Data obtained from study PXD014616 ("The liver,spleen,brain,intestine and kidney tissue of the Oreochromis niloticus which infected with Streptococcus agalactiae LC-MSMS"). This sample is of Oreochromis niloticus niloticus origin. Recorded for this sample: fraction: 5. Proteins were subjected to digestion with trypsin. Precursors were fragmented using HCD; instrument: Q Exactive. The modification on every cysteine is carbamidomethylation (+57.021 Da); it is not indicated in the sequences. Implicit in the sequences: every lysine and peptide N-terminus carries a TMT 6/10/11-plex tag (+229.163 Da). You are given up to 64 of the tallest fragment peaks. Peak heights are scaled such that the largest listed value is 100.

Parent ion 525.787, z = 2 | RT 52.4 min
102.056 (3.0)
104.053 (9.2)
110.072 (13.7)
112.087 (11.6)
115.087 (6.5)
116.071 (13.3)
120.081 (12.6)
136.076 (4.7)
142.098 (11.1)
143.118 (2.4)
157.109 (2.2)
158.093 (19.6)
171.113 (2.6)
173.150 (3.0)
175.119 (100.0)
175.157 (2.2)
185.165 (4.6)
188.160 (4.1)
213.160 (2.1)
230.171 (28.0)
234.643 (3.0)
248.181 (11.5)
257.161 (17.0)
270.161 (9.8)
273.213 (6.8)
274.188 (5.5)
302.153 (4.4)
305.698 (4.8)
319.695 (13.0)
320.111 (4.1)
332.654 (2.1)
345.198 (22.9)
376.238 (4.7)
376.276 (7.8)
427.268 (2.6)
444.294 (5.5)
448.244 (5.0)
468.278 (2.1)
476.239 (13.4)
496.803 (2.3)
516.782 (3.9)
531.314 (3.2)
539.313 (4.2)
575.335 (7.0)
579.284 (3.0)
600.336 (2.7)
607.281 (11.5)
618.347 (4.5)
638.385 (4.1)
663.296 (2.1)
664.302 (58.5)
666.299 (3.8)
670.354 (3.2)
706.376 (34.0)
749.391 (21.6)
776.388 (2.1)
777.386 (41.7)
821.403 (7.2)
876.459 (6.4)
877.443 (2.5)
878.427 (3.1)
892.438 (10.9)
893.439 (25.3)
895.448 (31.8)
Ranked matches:
  DMMGLVR (confidence 99%)
Chemical formula: C41[13C]4H80N11[15N]O12S2
Matched intensity: 64%
Backbone bonds with an ion: 6 of 6
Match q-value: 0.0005
Neutral mass: 1049.559 Da
Order not fixed by the main ion series: none
Interpreted peaks: 175.119 y1, 274.188 y2, 444.294 y4, 575.335 y5, 706.376 y6, 345.198 b1, 476.239 b2, 607.281 b3, 664.302 b4, 777.386 b5, 876.459 b6, 157.109 y1-H2O, 158.093 y1-NH3, 257.161 y2-NH3, 427.268 y4-NH3, 448.244 a2, 579.284 a3, 749.391 a5, 516.782 precursor-H2O^2+, 143.118 int(GL-CO), 171.113 int(GL), 185.165 int(LV-CO), 213.160 int(LV), 302.153 int(MGL), 320.111 int(MMG), 104.053 imm(M), 112.087 imm(R-NH3), 230.171 intact tag